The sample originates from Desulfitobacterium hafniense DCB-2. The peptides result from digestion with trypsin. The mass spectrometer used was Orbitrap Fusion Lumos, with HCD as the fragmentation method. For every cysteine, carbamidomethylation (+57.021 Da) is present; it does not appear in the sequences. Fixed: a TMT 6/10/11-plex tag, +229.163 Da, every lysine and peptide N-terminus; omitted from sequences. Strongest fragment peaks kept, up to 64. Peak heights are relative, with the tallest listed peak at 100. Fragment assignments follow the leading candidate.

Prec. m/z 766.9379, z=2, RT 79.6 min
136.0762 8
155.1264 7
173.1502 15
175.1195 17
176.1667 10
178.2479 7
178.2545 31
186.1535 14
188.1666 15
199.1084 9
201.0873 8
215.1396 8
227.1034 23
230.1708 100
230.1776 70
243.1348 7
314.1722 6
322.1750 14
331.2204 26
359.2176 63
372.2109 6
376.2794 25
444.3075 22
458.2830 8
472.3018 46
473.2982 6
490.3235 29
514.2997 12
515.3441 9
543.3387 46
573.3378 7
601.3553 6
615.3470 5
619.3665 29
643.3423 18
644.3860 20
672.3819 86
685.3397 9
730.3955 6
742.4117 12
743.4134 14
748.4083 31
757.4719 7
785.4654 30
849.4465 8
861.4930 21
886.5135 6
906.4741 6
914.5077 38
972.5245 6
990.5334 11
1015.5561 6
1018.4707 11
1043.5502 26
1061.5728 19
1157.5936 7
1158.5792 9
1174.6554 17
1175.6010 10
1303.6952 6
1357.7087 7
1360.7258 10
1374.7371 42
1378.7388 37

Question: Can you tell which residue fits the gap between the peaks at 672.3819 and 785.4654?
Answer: The spacing of 113.0835 matches leucine or isoleucine (L/I), whose residue mass is 113.0841.

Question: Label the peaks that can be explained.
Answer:
  230.1708 cleaved tag
  672.3819 b4
  359.2176 b1
  472.3018 b2
  543.3387 b3
  914.5077 b6
  748.4083 y4
  785.4654 b5
  619.3665 y3
  490.3235 y2
  1043.5502 b7
  331.2204 a1
  376.2794 y1
  444.3075 a2
  861.4930 y5
  644.3860 a4
  1061.5728 y7
  1174.6554 y8
  990.5334 y6
  515.3441 a3
  201.0873 internal AE
  215.1396 internal EL-CO
  757.4719 a5
  1157.5936 b8
  243.1348 internal EL
  314.1722 internal LAE
  1015.5561 a7
  972.5245 y6-H2O
  886.5135 a6
  730.3955 y4-H2O
  473.2982 y2-NH3
  601.3553 y3-H2O

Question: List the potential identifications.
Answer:
1. ELAELEENK (confidence 99%)

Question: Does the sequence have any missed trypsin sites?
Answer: Missed cleavages: none.

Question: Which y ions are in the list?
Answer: y1, y2, y3, y4, y5, y6, y7 and y8.

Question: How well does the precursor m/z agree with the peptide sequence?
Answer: Taking 766.9322 as the calculated m/z, the error equals +7.4 ppm.

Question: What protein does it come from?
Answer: YlqD protein (Dhaf_0715, B8FVZ3), residues 38 to 46.